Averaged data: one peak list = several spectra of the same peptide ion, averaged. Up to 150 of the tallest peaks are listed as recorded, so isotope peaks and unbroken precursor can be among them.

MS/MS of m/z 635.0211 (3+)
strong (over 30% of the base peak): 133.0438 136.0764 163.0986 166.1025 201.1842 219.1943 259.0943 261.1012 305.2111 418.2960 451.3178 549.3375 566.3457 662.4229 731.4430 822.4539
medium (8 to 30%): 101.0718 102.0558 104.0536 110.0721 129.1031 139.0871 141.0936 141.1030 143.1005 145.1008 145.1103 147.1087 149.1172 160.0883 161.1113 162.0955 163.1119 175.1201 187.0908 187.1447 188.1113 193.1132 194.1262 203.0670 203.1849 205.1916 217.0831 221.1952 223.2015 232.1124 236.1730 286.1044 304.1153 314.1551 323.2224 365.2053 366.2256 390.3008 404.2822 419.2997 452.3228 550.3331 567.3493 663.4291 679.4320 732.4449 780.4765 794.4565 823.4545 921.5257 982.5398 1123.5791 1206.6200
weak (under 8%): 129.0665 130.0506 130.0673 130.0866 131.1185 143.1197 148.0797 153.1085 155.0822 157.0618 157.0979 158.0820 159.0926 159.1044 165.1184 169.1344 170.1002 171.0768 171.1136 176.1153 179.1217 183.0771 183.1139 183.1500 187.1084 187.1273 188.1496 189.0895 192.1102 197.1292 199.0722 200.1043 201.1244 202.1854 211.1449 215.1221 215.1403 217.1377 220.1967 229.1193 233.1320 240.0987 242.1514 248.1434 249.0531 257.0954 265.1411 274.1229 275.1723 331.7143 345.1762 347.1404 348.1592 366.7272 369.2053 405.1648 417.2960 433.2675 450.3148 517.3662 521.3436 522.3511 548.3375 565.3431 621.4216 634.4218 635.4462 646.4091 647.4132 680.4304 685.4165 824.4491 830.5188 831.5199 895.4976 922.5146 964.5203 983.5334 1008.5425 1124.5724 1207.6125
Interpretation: [+304.2054]-IMLC[+57.0215]VSDTIDK[+304.2054] (99%)
PTMs: an iTRAQ 8-plex tag on the N-terminus, carbamidomethylation on C4 and an iTRAQ 8-plex tag on K11
Formula: C68[13C]14H143N19[15N]2O25S2
Theoretical neutral mass: 1902.0416 Da
Explained intensity: 39%
Backbone bonds with an ion: 10 of 10
Source protein: Low-affinity inorganic phosphate transporter PitA (pitA, P0AFJ7)
Position in protein: 343-353
Organism: Escherichia coli
Stretches of unproven order: none
Fragment assignments: 451.32 y1+, 566.35 y2+, 418.30 b1+, 549.34 b2+, 133.04 Imm-C(cam), 662.42 b3+, 305.21 cleaved tag, 822.45 b4+, 679.43 y3+, 567.35 y2+ isotope, 104.05 Imm-M, 550.33 b2+ isotope, 823.45 b4+ isotope, 419.30 b1+ isotope, 452.32 y1+ isotope, 286.10 internal SDT-H2O, 663.43 b3+ isotope, 982.54 y6+, 304.12 internal SDT, 921.53 b5+, 780.48 y4+, 1123.58 b7+, 794.46 a4+, 1206.62 b8-H2O+, 390.30 a1+, 895.50 y5+, 548.34 y2-H2O+, 521.34 a2+, 922.51 b5+ isotope, 1124.57 b7+ isotope, 680.43 y3+ isotope, 824.45 b4+ 2nd isotope, 1207.61 b8-H2O+ isotope, 522.35 a2+ isotope, 983.53 y6+ isotope, 347.14 internal C[+57.0215]VS, 964.52 y6-H2O+, 1008.54 b6+, 405.16 internal MLC[+57.0215]

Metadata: The origin of the sample is Escherichia coli. Fragmentation: HCD.